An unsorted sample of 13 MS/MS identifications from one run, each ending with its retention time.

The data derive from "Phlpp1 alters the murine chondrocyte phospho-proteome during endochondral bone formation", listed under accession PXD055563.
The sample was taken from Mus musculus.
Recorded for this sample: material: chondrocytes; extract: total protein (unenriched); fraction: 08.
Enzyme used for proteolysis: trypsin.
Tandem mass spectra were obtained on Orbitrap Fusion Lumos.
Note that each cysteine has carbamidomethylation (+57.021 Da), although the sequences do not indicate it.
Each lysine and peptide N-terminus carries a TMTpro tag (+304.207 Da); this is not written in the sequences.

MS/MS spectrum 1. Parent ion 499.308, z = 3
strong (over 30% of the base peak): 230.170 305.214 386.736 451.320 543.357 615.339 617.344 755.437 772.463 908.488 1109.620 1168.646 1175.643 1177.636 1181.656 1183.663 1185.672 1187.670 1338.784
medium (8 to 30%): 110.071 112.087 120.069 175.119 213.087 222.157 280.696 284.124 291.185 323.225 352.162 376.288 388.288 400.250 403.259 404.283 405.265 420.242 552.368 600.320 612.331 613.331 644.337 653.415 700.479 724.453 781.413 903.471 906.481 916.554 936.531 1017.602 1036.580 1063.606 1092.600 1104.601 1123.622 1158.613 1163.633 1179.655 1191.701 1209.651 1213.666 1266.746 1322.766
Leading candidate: VRPDATTK [firm, 99%]
Annotation:
112.087,imm. R-NH3
280.696,b2^2
284.124,internal PDA
305.214,cleaved tag
376.288,a1
386.736,b4^2
404.283,b1
420.242,y5^2
451.320,y1
543.357,b2-NH3
552.368,y2
653.415,y3
724.453,y4
755.437,b4-NH3
772.463,b4
936.531,y6
Retention time: 38.3 min

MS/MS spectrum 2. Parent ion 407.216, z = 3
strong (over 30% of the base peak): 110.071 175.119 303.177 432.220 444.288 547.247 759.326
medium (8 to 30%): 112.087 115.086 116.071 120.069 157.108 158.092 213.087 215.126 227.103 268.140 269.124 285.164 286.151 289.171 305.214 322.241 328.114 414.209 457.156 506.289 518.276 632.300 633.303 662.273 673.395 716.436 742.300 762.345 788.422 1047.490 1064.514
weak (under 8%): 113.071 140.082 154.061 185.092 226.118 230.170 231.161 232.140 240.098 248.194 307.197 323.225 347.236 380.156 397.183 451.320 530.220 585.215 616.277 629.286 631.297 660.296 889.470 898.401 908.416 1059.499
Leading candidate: RPDDEQR [firm, 99%]
Annotation:
112.087,imm. R-NH3
157.108,y1-H2O
158.092,y1-NH3
175.119,y1
185.092,internal PD-CO
213.087,internal PD
231.161,b1^2
286.151,y2-NH3
303.177,y2
305.214,cleaved tag
328.114,internal PDD
414.209,y3-H2O
432.220,y3
457.156,internal PDDE
530.220,y4-NH3
547.247,y4
585.215,internal PDDEQ
662.273,y5
673.395,b3
742.300,y6-NH3
759.326,y6
788.422,b4
Retention time: 15.4 min

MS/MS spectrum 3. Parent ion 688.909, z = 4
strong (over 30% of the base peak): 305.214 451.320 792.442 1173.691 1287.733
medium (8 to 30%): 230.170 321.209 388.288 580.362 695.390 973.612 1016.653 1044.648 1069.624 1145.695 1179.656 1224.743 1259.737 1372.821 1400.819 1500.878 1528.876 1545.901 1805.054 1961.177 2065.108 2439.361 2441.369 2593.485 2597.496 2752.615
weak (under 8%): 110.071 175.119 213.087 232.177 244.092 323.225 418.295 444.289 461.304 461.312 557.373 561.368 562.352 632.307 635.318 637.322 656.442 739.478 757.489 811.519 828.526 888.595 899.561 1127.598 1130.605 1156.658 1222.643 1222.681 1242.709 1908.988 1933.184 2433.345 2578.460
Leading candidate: RIVTAAGAENIQKPDEK [firm, 99%]
Annotation:
213.087,internal PD
244.092,internal EN
305.214,cleaved tag
451.320,y1
461.312,b1
557.373,b2-NH3
561.368,internal QK
562.352,y2-H2O
580.362,y2
656.442,b3-NH3
695.390,y3
757.489,b4-NH3
792.442,y4
828.526,b5-NH3
899.561,b6-NH3
973.612,b7
1016.653,a8
1044.648,b8
1145.695,a9
1156.658,b9-NH3
1173.691,b9
1224.743,y5
1259.737,a10
1287.733,b10
1372.821,a11
1400.819,b11
1500.878,a12
1528.876,b12
1933.184,a13
1961.177,b13
2752.615,precursor
Retention time: 58.9 min

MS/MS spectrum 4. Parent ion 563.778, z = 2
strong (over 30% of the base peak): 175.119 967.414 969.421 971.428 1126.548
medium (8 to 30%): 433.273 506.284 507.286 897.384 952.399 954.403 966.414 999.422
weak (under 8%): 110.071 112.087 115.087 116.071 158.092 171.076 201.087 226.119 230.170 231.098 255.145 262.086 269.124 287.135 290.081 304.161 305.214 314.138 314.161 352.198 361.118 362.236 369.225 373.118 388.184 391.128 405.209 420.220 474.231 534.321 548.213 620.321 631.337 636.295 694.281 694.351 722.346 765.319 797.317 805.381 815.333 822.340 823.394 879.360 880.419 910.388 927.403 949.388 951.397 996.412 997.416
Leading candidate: GAECTER [firm, 99%]
Annotation:
112.087,imm. R-NH3
158.092,y1-NH3
175.119,y1
287.135,y2-NH3
304.161,y2
305.214,cleaved tag
362.236,b1
388.184,y3-NH3
405.209,y3
433.273,b2
534.321,a3
548.213,y4-NH3
694.281,y5
694.351,a4
722.346,b4
765.319,y6
805.381,b5-H2O
823.394,b5
1126.548,precursor
Retention time: 17.9 min

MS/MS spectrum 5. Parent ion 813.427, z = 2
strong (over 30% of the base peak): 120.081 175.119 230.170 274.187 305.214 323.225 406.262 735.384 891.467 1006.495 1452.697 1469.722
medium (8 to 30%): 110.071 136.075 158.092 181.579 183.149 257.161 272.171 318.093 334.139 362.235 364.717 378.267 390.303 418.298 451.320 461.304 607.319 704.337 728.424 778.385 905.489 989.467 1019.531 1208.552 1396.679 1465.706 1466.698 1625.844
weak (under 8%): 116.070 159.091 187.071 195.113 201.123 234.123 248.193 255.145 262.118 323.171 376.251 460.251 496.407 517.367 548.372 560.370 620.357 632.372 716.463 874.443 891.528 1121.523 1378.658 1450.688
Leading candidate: LSDDIGNFGEVR [firm, 99%]
Annotation:
120.081,imm. F
158.092,y1-NH3
175.119,y1
187.071,internal GE
234.123,internal NF-CO
257.161,y2-NH3
262.118,internal NF
274.187,y2
305.214,cleaved tag
318.093,internal SDD
334.139,internal FGE
390.303,a1
418.298,b1
460.251,y4
607.319,y5
620.357,b3
704.337,y6-NH3
735.384,b4
778.385,y7
874.443,y8-NH3
891.467,y8
905.489,b6
989.467,y9-NH3
1006.495,y9
1019.531,b7
1121.523,y10
1208.552,y11
1625.844,precursor
Retention time: 85.5 min

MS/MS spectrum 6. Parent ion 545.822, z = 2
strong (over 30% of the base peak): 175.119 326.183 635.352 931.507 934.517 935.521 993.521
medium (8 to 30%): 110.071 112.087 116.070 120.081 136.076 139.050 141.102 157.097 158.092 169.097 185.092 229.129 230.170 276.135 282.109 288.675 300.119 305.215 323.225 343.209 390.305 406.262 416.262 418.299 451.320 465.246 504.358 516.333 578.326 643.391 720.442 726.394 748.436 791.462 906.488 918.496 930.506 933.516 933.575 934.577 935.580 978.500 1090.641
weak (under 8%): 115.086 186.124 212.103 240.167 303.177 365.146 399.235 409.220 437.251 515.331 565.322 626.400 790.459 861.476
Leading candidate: CLGIPAR [firm, 98%]
Annotation:
112.087,imm. R-NH3
158.092,y1-NH3
175.119,y1
229.129,y2-NH3
305.215,cleaved tag
326.183,y3-NH3
343.209,y3
437.251,a1
465.246,b1
578.326,b2
626.400,y6
635.352,b3
720.442,a4
748.436,b4
1090.641,precursor
Retention time: 58.0 min

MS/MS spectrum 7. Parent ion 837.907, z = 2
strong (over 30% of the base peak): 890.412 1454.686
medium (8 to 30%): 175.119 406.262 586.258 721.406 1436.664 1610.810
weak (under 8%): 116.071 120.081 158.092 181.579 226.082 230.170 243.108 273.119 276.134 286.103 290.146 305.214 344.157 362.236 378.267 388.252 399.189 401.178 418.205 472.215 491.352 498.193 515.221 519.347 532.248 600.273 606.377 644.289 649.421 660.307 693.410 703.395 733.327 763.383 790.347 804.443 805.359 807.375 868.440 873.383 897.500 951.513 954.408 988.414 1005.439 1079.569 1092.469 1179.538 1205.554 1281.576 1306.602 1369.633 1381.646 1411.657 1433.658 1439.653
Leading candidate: TISDM[Oxidation]FQNQDR [firm, 99%]
Annotation:
120.081,imm. F
158.092,y1-NH3
175.119,y1
273.119,y2-NH3
290.146,y2
305.214,cleaved tag
378.267,a1
401.178,y3-NH3
406.262,b1
418.205,y3
491.352,a2
515.221,y4-NH3
519.347,b2
532.248,y4
606.377,b3
660.307,y5
693.410,a4
703.395,b4-H2O
721.406,b4
790.347,y6-NH3
804.443,b5-CH4SO
807.375,y6
868.440,b5
890.412,y7-CH4SO
951.513,b6-CH4SO
954.408,y7
1005.439,y8-CH4SO
1079.569,b7-CH4SO
1092.469,y9-CH4SO
1205.554,y10-CH4SO
Retention time: 53.3 min

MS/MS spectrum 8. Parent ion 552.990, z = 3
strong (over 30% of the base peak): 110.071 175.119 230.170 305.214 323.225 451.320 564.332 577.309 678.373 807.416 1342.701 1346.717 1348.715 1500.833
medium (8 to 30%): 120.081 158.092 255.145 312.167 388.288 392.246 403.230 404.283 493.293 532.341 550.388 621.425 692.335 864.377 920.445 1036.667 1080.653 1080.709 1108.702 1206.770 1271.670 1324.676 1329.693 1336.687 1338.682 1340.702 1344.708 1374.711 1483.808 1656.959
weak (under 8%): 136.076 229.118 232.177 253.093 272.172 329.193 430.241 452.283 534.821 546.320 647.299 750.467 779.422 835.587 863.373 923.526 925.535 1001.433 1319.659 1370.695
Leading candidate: KVEDFTGPR [firm, 99%]
Annotation:
120.081,imm. F
158.092,y1-NH3
175.119,y1
255.145,y2-NH3
272.172,y2
305.214,cleaved tag
312.167,y3-NH3
329.193,y3
430.241,y4
577.309,y5
692.335,y6
920.445,y8
1080.653,b4
1656.959,precursor
Retention time: 54.9 min

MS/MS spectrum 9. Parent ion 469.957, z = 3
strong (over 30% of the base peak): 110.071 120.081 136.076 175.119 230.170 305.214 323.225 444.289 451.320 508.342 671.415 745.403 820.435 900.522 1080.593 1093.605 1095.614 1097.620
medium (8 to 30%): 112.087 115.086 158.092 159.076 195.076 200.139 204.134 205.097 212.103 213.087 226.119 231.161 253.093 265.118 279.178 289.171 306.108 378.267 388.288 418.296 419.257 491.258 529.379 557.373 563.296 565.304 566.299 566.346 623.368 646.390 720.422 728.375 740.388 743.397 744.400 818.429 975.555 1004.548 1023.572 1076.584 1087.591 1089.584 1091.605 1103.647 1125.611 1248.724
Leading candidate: RLNPDGK [firm, 99%]
Annotation:
112.087,imm. R-NH3
231.161,b1^2
305.214,cleaved tag
451.320,y1
508.342,y2
557.373,b2-NH3
623.368,y3
671.415,b3-NH3
720.422,y4
900.522,b5
Retention time: 40.4 min

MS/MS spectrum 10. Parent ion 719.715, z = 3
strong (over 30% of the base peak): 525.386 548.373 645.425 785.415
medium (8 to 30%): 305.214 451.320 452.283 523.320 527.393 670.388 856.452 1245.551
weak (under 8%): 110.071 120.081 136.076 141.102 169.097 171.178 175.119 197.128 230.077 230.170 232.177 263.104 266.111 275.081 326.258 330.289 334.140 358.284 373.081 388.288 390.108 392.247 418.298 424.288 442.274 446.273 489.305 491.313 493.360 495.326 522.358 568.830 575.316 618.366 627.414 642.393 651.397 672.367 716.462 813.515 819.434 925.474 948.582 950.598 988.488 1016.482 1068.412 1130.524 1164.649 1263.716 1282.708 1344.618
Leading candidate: FAFDACNDVPAPPK [firm, 99%]
Annotation:
120.081,imm. F
141.102,internal PA-CO
169.097,internal PA
197.128,internal VP
230.077,internal ND
263.104,internal FD
275.081,internal CN
305.214,cleaved tag
334.140,internal AFD
390.108,internal CND
424.288,a1
451.320,y1
452.283,b1
495.326,a2
523.320,b2
548.373,y2
627.414,y3-H2O
642.393,a3
645.425,y3
670.388,b3
716.462,y4
785.415,b4
813.515,y5
856.452,b5
988.488,a6
1016.482,b6
1130.524,b7
1245.551,b8
1344.618,b9
Retention time: 92.6 min

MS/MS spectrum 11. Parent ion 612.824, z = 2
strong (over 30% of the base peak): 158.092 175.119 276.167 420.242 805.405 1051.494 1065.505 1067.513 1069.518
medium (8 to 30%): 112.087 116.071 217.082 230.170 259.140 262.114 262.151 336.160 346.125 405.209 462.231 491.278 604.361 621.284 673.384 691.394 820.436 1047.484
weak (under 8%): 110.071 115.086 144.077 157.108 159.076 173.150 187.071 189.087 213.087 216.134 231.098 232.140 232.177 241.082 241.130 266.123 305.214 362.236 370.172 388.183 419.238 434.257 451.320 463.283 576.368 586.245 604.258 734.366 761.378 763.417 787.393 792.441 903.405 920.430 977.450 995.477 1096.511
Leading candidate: DALSEETR [firm, 99%]
Annotation:
112.087,imm. R-NH3
157.108,y1-H2O
158.092,y1-NH3
175.119,y1
189.087,internal SE-CO
213.087,internal ET-H2O
217.082,internal SE
231.098,internal ET
259.140,y2-NH3
276.167,y2
305.214,cleaved tag
346.125,internal SEE
388.183,y3-NH3
405.209,y3
420.242,b1
463.283,a2
491.278,b2
576.368,a3
604.258,y5-NH3
604.361,b3
621.284,y5
673.384,b4-H2O
691.394,b4
734.366,y6
787.393,y7-H2O
792.441,a5
805.405,y7
820.436,b5
Retention time: 39.1 min

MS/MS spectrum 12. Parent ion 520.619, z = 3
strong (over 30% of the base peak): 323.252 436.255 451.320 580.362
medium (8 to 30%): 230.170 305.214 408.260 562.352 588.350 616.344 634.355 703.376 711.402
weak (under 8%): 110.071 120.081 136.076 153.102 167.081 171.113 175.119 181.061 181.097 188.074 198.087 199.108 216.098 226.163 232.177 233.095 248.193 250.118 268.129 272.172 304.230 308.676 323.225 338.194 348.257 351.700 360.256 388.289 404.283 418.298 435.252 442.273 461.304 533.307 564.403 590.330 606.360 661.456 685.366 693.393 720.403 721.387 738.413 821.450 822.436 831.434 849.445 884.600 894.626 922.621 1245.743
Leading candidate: MPTSQMEK [firm, 99%]
Annotation:
171.113,internal PT-CO
181.097,internal PT-H2O
198.087,internal SQ-H2O
199.108,internal PT
216.098,internal SQ
226.163,y1^2
305.214,cleaved tag
408.260,a1
436.255,b1
451.320,y1
533.307,b2
562.352,y2-H2O
580.362,y2
606.360,a3
616.344,b3-H2O
634.355,b3
693.393,y3-H2O
703.376,b4-H2O
711.402,y3
721.387,b4
821.450,y4-H2O
822.436,y4-NH3
831.434,b5-H2O
849.445,b5
Retention time: 58.0 min

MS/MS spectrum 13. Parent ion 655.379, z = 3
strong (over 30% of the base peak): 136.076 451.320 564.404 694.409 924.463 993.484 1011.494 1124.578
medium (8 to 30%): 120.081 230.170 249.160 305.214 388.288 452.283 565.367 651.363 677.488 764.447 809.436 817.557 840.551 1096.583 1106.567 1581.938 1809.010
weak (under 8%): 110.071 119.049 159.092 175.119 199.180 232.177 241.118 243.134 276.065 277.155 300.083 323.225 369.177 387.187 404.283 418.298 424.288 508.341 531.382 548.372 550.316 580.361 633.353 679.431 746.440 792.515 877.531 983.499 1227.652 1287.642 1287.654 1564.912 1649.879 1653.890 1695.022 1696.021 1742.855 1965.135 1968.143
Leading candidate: FLEDDSLYLLK [firm, 99%]
Annotation:
120.081,imm. F
136.076,imm. Y
243.134,internal LE
249.160,internal LY-CO
277.155,internal LY
305.214,cleaved tag
424.288,a1
451.320,y1
452.283,b1
564.404,y2
565.367,b2
677.488,y3
694.409,b3
809.436,b4
840.551,y4
924.463,b5
983.499,a6
993.484,b6-H2O
1011.494,b6
1096.583,a7
1106.567,b7-H2O
1124.578,b7
1287.642,b8
Retention time: 116.8 min